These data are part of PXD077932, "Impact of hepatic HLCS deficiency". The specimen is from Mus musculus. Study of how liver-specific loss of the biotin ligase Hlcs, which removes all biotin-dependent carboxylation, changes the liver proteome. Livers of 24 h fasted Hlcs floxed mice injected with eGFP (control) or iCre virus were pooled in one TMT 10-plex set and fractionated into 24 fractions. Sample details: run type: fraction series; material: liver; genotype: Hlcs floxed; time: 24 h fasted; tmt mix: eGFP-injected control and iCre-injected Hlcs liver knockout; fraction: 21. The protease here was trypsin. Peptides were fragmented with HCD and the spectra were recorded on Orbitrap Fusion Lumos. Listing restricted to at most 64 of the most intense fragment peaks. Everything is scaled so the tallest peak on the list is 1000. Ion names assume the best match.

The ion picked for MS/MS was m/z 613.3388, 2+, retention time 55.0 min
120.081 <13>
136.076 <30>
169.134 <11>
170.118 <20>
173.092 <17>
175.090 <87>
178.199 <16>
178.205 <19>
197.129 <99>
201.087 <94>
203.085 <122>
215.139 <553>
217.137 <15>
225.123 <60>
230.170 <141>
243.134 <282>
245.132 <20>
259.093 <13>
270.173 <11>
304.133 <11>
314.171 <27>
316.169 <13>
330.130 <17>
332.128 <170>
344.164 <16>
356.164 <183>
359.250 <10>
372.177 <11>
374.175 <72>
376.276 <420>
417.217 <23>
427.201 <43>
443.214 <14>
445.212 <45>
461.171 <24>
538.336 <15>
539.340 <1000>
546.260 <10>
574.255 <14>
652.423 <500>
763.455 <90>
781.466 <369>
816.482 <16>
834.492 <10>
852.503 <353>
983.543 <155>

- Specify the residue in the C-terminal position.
  Lysine [K].

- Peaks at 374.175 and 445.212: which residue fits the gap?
  The separation is 71.037, consistent with alanine (A) at residue mass 71.037.

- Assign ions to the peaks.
  539.340 -> y2 | 215.139 -> a2 | 652.423 -> y3 | 376.276 -> y1 | 781.466 -> y4 | 852.503 -> y5 | 243.134 -> b2 | 356.164 -> b3-H2O | 332.128 -> internal MAE | 983.543 -> y6 | 230.170 -> tag ion | 203.085 -> internal MA | 201.087 -> internal AE | 763.455 -> y4-H2O | 175.090 -> internal MA-CO | 374.175 -> b3 | 225.123 -> b2-H2O | 445.212 -> b4 | 427.201 -> b4-H2O | 136.076 -> imm. Y | 314.171 -> internal AEI | 417.217 -> a4 | 245.132 -> internal IM | 173.092 -> internal AE-CO | 217.137 -> internal IM-CO | 574.255 -> b5 | 316.169 -> internal IMA | 834.492 -> y5-H2O | 546.260 -> a5 | 359.250 -> y1-NH3

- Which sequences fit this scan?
  EIMAEIYK(+229.16)
Posterior probability: 0.99

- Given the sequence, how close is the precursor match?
  m/z (calc) = 613.3386; error = +0.3 ppm.

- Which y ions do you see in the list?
  y1, y2, y3, y4, y5 and y6.

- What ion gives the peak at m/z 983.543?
  m/z 983.543 is due to y6, that is, the last 6 residues (MAEIYK), charge 1+.

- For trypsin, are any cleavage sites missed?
  No missed sites.